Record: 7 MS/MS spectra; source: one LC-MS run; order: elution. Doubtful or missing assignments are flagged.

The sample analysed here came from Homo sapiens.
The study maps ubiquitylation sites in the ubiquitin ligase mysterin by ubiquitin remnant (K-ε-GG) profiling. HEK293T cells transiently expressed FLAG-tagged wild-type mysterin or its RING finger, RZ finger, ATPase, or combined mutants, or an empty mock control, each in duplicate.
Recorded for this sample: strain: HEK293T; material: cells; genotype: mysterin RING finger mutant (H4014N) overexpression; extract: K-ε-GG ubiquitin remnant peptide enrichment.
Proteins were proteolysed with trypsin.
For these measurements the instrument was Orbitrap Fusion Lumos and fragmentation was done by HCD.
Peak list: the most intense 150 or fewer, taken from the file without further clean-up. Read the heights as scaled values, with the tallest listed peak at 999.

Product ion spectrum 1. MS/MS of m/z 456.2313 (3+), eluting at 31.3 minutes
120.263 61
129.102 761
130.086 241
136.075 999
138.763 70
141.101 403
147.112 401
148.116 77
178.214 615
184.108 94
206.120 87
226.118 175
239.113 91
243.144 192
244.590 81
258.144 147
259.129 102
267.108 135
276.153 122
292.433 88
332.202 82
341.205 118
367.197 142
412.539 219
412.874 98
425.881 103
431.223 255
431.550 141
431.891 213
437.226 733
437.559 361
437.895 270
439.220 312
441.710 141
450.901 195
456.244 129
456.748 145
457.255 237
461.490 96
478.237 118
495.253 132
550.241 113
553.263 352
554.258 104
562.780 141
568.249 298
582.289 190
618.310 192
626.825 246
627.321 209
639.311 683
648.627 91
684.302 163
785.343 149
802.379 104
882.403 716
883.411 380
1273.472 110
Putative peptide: KNK(gg)PTMNYEK
Confidence in the match: medium
Also possible: K(gg)NKPTMNYEK (very low)
Protein: GA-binding protein alpha chain (GABPA, Q06546) | Species: Homo sapiens | Observed mass: 1365.672 Da
Peak labels, taking the likeliest candidate: 147.11 y1 | 276.15 y2 | 439.22 y3 | 553.26 y4 | 684.30 y5 | 785.34 y6 | 882.40 y7 | 441.71 y7++ | 562.78 y8++ | 243.14 b2 | 129.10 y1-H2O | 130.09 y1-NH3 | 258.14 y2-H2O | 259.13 y2-NH3 | 554.26 y8-NH3++ | 226.12 b2-NH3 | 136.08 imm. Y | 148.12 y1 isotope | 883.41 y7 isotope

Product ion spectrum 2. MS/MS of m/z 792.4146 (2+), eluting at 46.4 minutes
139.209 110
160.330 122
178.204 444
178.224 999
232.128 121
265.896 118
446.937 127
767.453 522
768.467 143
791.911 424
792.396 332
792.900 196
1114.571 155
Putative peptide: IVEQDTMPPK(gg)GVR
Confidence in the match: low
Observed mass: 1582.815 Da
Peak labels: 767.45 y6 | 1114.57 y9

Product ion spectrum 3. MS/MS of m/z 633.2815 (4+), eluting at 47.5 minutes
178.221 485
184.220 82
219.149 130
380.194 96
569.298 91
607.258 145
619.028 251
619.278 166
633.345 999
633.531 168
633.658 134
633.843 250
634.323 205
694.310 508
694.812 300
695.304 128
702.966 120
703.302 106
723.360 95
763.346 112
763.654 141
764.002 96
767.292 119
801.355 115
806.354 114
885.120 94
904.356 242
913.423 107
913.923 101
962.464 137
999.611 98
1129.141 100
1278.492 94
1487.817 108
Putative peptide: K(gg)YQEHEDVPIC(cam)IHC(cam)SAGC(cam)GR
Confidence in the match: fairly high
Modified residues: a diglycine remnant of ubiquitin on K1, carbamidomethylation on C11, carbamidomethylation on C14 and carbamidomethylation on C18 | Intensity explained: 23% | Protein: Tyrosine-protein phosphatase non-receptor type 12 (PTPN12, Q05209) | Species: Homo sapiens | Observed mass: 2529.097 Da
Peak labels: 607.26 y6 | 767.29 y7 | 904.36 y8 | 694.31 y12++ | 801.36 y14++ | 694.81 y12++ isotope

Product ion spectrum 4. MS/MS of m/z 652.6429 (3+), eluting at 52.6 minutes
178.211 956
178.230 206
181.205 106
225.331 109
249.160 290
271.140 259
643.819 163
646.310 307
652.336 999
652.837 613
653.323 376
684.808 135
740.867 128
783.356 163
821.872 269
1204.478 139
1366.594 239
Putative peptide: AK(gg)YIYDSAFHPDTGEK
Confidence in the match: fairly high
Modified residues: a diglycine remnant of ubiquitin on K2 | Intensity explained: 18% | Protein: Sideroflexin-1 (SFXN1, Q9H9B4) | Species: Homo sapiens | Observed mass: 1954.907 Da
Peak labels: 646.31 y6 | 783.36 y7 | 1366.59 y12 | 821.87 y14++

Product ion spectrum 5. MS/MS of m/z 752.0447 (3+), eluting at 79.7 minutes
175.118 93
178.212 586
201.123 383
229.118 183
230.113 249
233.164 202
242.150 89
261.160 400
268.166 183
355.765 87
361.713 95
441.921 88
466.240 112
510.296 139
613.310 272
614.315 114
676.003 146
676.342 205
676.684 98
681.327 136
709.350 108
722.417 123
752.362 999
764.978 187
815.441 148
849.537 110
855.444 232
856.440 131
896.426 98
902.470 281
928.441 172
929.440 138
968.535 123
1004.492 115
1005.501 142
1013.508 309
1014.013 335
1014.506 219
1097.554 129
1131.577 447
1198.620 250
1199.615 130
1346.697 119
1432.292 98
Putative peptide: VEPSDNGPLFTELK(gg)FYQR
Confidence in the match: fairly high
Modified residues: a diglycine remnant of ubiquitin on K14 | Intensity explained: 39% | Protein: Serine/threonine-protein kinase VRK1 (VRK1, Q99986) | Species: Homo sapiens | Observed mass: 2253.112 Da
Peak labels: 175.12 y1 | 466.24 y3 | 613.31 y4 | 855.44 y5 | 968.54 y6 | 1097.55 y7 | 1198.62 y8 | 1013.51 y16++ | 676.00 y16+++ | 229.12 b2 | 1004.49 y16-H2O++ | 201.12 a2 | 268.17 internal GPL | 614.32 y4 isotope | 676.34 y16+++ isotope | 1014.01 y16++ isotope | 1014.51 y16++ 2nd isotope | 1199.62 y8 isotope

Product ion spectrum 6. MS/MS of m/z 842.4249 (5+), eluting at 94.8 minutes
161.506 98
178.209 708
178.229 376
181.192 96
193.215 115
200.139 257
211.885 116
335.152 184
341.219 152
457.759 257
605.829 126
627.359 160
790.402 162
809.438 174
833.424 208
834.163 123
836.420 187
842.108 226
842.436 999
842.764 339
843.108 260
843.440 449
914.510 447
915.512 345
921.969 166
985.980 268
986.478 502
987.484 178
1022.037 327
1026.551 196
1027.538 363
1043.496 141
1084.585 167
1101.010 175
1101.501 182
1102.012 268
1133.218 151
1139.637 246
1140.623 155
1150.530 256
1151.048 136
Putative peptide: NIILEEGKEILVGDVGQTVDDPYATFVKM(ox)LPDK(gg)DC(cam)R
Confidence in the match: very low
Also possible: NIILEEGKEILVGDVGQTVDDPYATFVK(gg)M(ox)LPDKDC(cam)R (very low)
Observed mass: 4207.088 Da
Peak labels, taking the likeliest candidate: 335.15 y2 | 985.98 y15++ | 1043.50 y16++ | 1101.01 y17++ | 341.22 b3 | 1026.55 b9 | 1139.64 b10 | 200.14 a2 | 986.48 y15++ isotope

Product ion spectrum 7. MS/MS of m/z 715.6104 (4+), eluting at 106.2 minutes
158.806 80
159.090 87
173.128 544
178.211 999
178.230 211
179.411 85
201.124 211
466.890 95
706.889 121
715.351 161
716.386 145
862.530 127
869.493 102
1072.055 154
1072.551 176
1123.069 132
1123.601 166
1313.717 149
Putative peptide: TVNDWTSSNEK(gg)AVMSLLHTLEELK
Confidence in the match: low
Observed mass: 2858.412 Da
Peak labels: 1313.72 y11 | 706.89 y12++ | 1072.06 y18++ | 201.12 b2 | 173.13 a2 | 159.09 imm. W | 1072.55 y18++ isotope